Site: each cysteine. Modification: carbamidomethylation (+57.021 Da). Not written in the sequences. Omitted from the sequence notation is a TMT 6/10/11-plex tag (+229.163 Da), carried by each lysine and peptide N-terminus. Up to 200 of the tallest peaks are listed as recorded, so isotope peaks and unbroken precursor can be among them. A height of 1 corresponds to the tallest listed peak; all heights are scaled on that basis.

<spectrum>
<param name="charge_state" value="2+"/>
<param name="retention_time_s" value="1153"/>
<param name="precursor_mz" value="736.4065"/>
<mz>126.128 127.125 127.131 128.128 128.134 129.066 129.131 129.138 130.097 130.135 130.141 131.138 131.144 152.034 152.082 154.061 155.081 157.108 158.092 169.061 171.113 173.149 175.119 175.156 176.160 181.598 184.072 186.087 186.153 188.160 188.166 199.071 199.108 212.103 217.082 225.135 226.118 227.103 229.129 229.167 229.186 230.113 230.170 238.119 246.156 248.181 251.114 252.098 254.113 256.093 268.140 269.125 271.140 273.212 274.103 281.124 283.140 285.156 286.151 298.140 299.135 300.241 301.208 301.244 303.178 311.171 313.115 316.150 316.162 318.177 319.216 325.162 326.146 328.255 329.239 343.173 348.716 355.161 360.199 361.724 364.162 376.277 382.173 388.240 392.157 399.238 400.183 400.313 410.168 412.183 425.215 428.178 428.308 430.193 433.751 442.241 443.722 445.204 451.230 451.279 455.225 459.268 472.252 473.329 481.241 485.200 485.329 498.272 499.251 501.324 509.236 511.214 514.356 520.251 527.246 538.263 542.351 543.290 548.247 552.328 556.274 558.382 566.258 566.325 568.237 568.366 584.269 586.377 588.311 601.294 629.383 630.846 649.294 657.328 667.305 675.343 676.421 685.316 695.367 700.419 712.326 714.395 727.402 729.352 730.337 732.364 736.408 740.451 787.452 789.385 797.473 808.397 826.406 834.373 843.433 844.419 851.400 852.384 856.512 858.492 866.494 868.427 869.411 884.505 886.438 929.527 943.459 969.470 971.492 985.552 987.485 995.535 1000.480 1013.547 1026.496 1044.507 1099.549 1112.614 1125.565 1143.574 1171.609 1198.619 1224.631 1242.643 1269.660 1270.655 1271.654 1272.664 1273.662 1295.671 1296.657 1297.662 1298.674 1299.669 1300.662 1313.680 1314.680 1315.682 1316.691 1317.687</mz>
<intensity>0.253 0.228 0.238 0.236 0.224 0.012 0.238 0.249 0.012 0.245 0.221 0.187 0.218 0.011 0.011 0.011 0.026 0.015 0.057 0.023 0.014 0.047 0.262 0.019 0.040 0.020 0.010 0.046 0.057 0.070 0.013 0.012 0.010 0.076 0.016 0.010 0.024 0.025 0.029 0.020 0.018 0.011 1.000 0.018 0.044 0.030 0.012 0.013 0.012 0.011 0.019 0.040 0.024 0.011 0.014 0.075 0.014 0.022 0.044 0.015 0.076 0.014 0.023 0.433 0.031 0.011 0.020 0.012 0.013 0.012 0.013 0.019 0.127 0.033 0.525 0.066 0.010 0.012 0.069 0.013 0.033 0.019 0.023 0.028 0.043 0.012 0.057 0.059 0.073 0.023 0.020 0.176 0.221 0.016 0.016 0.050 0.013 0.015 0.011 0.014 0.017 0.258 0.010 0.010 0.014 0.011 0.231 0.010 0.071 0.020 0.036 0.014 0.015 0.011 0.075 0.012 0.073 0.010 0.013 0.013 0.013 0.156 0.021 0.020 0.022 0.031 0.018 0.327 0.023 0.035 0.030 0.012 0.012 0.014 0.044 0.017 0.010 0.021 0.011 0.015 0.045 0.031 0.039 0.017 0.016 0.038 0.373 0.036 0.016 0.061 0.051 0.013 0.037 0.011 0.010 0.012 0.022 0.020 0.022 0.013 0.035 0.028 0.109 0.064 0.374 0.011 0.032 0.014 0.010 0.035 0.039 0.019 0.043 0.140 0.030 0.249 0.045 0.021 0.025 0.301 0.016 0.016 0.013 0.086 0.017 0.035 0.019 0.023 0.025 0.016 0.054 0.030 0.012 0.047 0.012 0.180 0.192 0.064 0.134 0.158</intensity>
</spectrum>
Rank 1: VVGTPGGSEVGQR
Certainty: very high, 99%
Mods: only the fixed ones | Explained intensity: 71% | Backbone bonds with an ion: 12 of 12 | Protein's organism: Rattus norvegicus | Neutral mass: 1470.798 Da | Order not fixed by the main ion series: none
Peaks accounted for:
* 230.17 = tag ion
* 329.24 = b1
* 301.24 = a1
* 886.44 = y9
* 736.41 = p²⁺
* 586.38 = b4
* 1143.57 = y12
* 175.12 = y1
* 459.27 = y4
* 126.13 = reporter
* 129.14 = reporter
* 1044.51 = y11
* 130.14 = reporter
* 127.13 = reporter
* 129.13 = reporter
* 128.13 = reporter
* 485.33 = b3
* 127.13 = reporter
* 128.13 = reporter
* 428.31 = b2
* 130.14 = reporter
* 131.14 = reporter
* 131.14 = reporter
* 428.18 = int(PGGSE)
* 558.38 = a4
* 1013.55 = b9
* 869.41 = y9-NH3
* 212.10 = int(PGG)
* 299.14 = int(PGGS)
* 527.25 = int(PGGSEV)
* 360.20 = y3
* 343.17 = y3-NH3
* 884.51 = b8
* 789.39 = y8
* 400.31 = a2
* 158.09 = y1-NH3
* 797.47 = b7
* 442.24 = y4-NH3
* 186.09 = int(GQ)
* 286.15 = y2-NH3
* 727.40 = p-H2O²⁺
* 987.49 = y10
* 732.36 = y7
* 740.45 = b6
* 985.55 = a9
* 866.49 = b8-H2O
* 568.37 = b4-H2O
* 303.18 = y2
* 1026.50 = y11-H2O
* 868.43 = y9-H2O
* 155.08 = int(PG)
* 1125.57 = y12-H2O
* 588.31 = y5
* 285.16 = int(VGQ)
* 856.51 = a8
* 1112.61 = b10
* 995.54 = b9-H2O
* 675.34 = y6
* 217.08 = int(SE)
* 298.14 = int(SEV-H2O)
* 157.11 = y1-H2O
* 969.47 = y10-H2O
* 274.10 = int(GSE)
* 657.33 = y6-H2O
* 171.11 = int(TP-CO)
* 443.72 = y9²⁺
* 199.07 = int(SE-H2O)
* 316.15 = int(SEV)
* 256.09 = int(GSE-H2O)
* 199.11 = int(TP)

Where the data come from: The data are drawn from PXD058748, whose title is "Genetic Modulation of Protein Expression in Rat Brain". Source organism: Rattus norvegicus. Experimental condition: material: whole brain. Digested with trypsin. The measurements used Orbitrap Fusion as the mass spectrometer and HCD for fragmentation.